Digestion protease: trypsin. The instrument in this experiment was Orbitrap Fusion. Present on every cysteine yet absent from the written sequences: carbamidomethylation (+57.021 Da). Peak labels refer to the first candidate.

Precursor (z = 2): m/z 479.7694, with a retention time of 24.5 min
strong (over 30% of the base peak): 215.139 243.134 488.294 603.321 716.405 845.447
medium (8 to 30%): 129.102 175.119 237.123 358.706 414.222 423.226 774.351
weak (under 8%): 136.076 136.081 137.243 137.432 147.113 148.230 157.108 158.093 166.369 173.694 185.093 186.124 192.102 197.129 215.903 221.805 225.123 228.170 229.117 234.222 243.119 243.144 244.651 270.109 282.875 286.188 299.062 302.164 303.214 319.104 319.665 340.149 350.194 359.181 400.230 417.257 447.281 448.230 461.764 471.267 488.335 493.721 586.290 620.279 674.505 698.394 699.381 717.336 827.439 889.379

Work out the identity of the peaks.
175.119 -> y1 +R; 303.214 -> y2 +K; 417.257 -> y3 +N; 488.294 -> y4 +A; 244.651 -> y4 2+; 603.321 -> y5 +D; 302.164 -> y5 2+; 716.405 -> y6 +L; 358.706 -> y6 2+; 845.447 -> y7 +E; 423.226 -> y7 2+; 243.134 -> b2 +IE; 157.108 -> y1-H2O; 158.093 -> y1-NH3; 286.188 -> y2-NH3; 400.230 -> y3-NH3; 471.267 -> y4-NH3; 586.290 -> y5-NH3; 698.394 -> y6-H2O; 699.381 -> y6-NH3; 350.194 -> y6-NH3 2+; 827.439 -> y7-H2O; 414.222 -> y7-H2O 2+; 225.123 -> b2-H2O; 215.139 -> a2; 229.117 -> int LD; 243.144 -> int NK

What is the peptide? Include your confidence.
IELDANKR
Confidence: near certain, 99%

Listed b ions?
b2.